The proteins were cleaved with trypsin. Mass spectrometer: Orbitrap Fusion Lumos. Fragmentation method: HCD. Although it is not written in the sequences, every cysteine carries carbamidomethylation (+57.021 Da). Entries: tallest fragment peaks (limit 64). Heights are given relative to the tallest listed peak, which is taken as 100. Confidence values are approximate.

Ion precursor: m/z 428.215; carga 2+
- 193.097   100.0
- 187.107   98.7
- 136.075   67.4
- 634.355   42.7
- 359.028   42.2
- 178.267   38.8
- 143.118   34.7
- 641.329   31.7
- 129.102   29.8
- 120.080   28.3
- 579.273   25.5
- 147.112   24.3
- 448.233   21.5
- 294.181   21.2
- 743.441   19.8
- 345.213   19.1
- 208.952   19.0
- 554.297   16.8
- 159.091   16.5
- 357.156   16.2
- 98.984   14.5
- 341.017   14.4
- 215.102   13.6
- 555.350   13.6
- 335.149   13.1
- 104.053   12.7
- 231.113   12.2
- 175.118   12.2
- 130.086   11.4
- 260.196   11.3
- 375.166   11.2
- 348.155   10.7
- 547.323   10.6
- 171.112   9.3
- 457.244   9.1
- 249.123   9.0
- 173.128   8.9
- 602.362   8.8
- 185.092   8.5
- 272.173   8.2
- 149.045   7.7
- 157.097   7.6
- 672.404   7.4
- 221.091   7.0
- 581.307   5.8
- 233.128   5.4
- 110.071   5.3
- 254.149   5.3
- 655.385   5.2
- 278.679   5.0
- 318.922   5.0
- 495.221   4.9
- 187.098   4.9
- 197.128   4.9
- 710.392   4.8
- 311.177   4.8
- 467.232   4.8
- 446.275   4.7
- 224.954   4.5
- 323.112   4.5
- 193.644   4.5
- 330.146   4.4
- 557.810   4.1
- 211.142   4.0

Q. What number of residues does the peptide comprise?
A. It has 7 residues.

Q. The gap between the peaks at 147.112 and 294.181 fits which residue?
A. Taking the difference yields 147.069, in agreement with phenylalanine (F), residue mass 147.068.

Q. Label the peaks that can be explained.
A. imm(F) 120.080 | y1-H2O 129.102 | y1-NH3 130.086 | imm(Y) 136.075 | y1 147.112 | a2 187.107 | b2 215.102 | y2 294.181 | internal-SPY-H2O 330.146 | internal-SPY 348.155 | y3 457.244 | internal-SPYF 495.221 | y4 554.297 | y5 641.329

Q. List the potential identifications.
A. DVSPYFK, near certain, 99%

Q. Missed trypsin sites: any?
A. No.

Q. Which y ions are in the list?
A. y1, y2, y3, y4 and y5.

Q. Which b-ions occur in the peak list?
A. b2.